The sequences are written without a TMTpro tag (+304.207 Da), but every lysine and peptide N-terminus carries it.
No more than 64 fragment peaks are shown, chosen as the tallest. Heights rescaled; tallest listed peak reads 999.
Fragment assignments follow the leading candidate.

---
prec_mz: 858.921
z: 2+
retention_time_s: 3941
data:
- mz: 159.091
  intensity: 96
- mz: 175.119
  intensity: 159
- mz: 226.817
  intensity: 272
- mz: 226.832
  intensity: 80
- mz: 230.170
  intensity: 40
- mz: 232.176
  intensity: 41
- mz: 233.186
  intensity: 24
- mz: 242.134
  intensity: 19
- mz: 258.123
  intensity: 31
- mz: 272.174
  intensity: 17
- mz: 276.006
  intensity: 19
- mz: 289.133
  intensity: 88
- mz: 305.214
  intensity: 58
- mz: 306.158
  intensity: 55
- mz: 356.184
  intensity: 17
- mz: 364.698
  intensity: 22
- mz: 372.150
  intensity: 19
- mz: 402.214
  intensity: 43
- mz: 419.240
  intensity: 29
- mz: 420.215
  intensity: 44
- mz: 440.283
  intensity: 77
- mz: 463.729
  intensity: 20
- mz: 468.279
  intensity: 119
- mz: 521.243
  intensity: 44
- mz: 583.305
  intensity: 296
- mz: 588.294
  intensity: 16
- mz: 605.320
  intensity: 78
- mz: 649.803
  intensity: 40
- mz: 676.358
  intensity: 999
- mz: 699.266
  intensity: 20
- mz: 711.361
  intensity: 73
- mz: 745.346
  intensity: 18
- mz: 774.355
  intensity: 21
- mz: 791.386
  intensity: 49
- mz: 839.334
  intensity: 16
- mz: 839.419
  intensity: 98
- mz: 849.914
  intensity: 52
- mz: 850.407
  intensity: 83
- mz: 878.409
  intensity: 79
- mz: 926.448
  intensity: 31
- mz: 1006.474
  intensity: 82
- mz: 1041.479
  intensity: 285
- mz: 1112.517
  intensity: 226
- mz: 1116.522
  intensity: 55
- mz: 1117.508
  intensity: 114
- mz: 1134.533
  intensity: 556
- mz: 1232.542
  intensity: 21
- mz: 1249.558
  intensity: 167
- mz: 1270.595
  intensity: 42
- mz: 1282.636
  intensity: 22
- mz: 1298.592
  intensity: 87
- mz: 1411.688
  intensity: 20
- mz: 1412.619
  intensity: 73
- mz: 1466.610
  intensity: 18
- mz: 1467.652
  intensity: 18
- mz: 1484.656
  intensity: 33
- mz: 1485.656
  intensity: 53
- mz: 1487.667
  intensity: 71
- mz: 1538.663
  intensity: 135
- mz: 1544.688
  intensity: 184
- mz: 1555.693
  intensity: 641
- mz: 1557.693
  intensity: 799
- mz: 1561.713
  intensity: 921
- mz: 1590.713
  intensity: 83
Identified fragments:
- y5, 676.358
- y9, 1134.533
- b2, 583.305
- b6, 1041.479
- b7, 1112.517
- y10, 1249.558
- y1, 175.119
- b1, 468.279
- y9-17, 1117.508
- b4, 839.419
- immonium W, 159.091
- y2-17, 289.133
- b8, 1298.592
- prec-17^2, 850.407
- y8, 1006.474
- y7, 878.409
- y4, 605.320
- a1, 440.283
- b3, 711.361
- intact tag, 305.214
- y2, 306.158
- y9-18, 1116.522
- prec-18^2, 849.914
- y6, 791.386
- y3-17, 402.214
- a8, 1270.595
- internal-AW, 258.123
- b5, 926.448
- y3, 419.240
- y10-17, 1232.542
- y6-17, 774.355
- b9, 1411.688
- internal-DQQ, 372.150
- y4-17, 588.294
Candidates, best first: {"YDQQSDAWIMR": "99%"}
Modified residues: only the fixed ones | Explained intensity: 53% | Backbone bonds with an ion: 10 of 10 | Order not fixed by the main ion series: none

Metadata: Protease: trypsin. For these measurements the instrument was Orbitrap Fusion Lumos.